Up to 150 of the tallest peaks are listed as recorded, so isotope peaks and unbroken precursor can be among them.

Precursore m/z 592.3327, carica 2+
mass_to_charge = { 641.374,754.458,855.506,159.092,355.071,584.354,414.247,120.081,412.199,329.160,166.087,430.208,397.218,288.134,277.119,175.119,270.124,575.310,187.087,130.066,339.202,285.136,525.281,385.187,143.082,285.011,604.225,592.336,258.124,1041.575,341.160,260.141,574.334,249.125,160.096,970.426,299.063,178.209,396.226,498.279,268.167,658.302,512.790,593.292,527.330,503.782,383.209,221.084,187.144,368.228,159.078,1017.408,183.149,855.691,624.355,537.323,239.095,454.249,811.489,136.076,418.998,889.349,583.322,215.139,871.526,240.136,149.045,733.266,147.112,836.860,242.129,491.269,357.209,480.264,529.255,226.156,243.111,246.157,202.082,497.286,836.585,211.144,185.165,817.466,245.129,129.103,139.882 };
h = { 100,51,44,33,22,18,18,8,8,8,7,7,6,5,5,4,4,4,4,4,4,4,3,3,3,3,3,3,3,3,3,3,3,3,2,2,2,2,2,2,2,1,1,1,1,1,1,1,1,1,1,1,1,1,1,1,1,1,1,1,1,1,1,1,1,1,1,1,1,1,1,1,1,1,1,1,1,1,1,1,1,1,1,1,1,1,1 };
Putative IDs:
- AAWTLGGLPAAR [confident, 99%]
Mods: none; Chemical formula: C54H86N16O14; Monoisotopic mass: 1182.6509 Da; Precursor mass error: -0.1 ppm; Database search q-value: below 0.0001; Source protein: Uncharacterized protein LOC113493393 (LOC113493393, A0A7E5VFT7); Protein positions: 234-245
Peaks accounted for: [(143.082, "b2"), (159.092, "Imm-W"), (160.096, "Imm-W isotope"), (175.119, "y1"), (183.149, "internal-LP-28"), (187.144, "internal-TL-28"), (211.144, "internal-LP"), (215.139, "internal-TL"), (240.136, "internal-PAA"), (246.157, "y2"), (258.124, "internal-AW"), (260.141, "internal-WT-28"), (268.167, "internal-GLP"), (270.124, "internal-WT-18"), (288.134, "internal-WT"), (329.160, "b3"), (339.202, "internal-GLPA"), (397.218, "y4-17"), (412.199, "b4-18"), (414.247, "y4"), (430.208, "b4"), (525.281, "b5-18"), (527.330, "y5"), (584.354, "y6"), (592.336, "precursor^2+"), (641.374, "y7"), (754.458, "y8"), (855.506, "y9")]

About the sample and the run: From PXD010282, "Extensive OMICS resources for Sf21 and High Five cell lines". The study's record names Spodoptera frugiperda and Trichoplusia ni. Sample conditions: strain: High Five; material: cells; extract: tryptic peptides, high pH reversed-phase prefractionated; method: MaxQuant Andromeda peak list, HCD FTMS. Digestion protease: trypsin. The peak lists were processed by MaxQuant, which moves fragments of known charge to their 1+ m/z.